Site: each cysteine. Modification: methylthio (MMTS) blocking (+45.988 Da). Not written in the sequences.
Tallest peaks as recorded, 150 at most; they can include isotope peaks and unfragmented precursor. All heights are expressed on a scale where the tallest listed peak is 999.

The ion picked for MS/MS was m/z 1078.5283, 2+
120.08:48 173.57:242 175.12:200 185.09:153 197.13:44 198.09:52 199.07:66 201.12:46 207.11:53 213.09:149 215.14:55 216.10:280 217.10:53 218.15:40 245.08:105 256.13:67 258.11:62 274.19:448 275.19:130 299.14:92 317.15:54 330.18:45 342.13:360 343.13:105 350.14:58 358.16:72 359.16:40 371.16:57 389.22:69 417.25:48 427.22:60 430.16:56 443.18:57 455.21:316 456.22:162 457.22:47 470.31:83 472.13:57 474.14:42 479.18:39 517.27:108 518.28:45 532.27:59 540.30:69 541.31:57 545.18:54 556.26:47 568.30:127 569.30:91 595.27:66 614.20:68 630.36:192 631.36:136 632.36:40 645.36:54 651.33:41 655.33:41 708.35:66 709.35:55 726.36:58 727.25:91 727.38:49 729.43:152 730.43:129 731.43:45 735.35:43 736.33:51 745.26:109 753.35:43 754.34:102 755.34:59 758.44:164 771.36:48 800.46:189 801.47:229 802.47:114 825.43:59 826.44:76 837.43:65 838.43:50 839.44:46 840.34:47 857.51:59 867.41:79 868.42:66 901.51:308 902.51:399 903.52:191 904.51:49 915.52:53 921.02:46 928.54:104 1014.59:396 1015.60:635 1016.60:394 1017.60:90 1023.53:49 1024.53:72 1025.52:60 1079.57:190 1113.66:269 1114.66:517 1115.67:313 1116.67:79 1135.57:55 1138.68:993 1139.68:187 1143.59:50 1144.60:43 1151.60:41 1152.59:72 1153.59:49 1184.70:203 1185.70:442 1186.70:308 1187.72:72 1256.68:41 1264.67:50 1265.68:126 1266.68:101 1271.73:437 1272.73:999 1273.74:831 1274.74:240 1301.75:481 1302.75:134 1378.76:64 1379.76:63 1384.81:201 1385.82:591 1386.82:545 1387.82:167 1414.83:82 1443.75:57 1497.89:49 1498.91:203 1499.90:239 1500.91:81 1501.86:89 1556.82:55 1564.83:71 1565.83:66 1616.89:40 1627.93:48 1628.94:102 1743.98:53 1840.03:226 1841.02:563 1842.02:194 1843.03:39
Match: no reliable match
Neutral mass: 2155.042 Da

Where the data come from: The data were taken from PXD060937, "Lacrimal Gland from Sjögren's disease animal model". The sample under study is from Mus musculus. Lacrimal glands lysed in 8 M urea buffer, sonicated; 200 µg protein digested with trypsin/Lys-C on S-Trap; nanoLC (C18, 120 min gradient) on Orbitrap Fusion, DDA top-20 HCD, label-free quantitation. Digestion protease: trypsin. The peptide ions were fragmented by HCD; the mass spectrometer was Orbitrap Fusion ETD.